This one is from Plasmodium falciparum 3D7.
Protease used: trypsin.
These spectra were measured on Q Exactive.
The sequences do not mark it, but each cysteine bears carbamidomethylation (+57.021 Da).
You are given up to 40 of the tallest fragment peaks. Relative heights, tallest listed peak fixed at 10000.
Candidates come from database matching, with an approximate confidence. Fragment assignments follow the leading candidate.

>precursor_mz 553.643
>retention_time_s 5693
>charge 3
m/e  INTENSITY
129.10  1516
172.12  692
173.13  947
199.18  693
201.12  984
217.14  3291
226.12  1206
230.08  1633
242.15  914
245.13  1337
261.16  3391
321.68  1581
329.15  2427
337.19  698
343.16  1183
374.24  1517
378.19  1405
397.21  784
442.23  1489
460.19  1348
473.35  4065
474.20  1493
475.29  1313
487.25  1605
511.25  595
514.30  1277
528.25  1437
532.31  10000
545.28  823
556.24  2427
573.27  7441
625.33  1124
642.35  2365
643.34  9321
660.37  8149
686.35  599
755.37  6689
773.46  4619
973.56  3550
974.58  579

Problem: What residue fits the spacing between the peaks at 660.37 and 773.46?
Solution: The two peaks differ by 113.09; this matches leucine or isoleucine (L/I), residue mass 113.08.

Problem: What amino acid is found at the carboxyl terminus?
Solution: Residue: lysine (K).

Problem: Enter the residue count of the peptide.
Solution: Residues: 15.

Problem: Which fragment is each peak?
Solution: 261.16: y2 | 374.24: y3 | 475.29: y4 | 532.31: y5 | 660.37: y6 | 773.46: y7 | 973.56: y9 | 245.13: b2 | 474.20: b4 | 573.27: b5 | 686.35: b6 | 129.10: y1-H2O | 514.30: y5-H2O | 642.35: y6-H2O | 643.34: y6-NH3 | 321.68: y6-H2O++ | 556.24: b5-NH3 | 755.37: b7-H2O | 217.14: a2 | 545.28: a5 | 173.13: internal-IS-CO | 201.12: internal-IS | 230.08: internal-DN | 242.15: internal-IQ | 329.15: internal-DNV | 343.16: internal-IDN | 442.23: internal-IDNV

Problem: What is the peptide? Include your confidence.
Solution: MIDNVISLIQGTLNK (0.99)

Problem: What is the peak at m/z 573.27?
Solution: The m/z 573.27 peak is b5, meaning the first 5 residues (MIDNV), charge 1+.

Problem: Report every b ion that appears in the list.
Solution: b2, b4, b5 and b6.

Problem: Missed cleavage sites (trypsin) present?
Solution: No.

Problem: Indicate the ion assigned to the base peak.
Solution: Assignment for m/z 532.31: y5, i.e. the last 5 residues (GTLNK), charge 1+.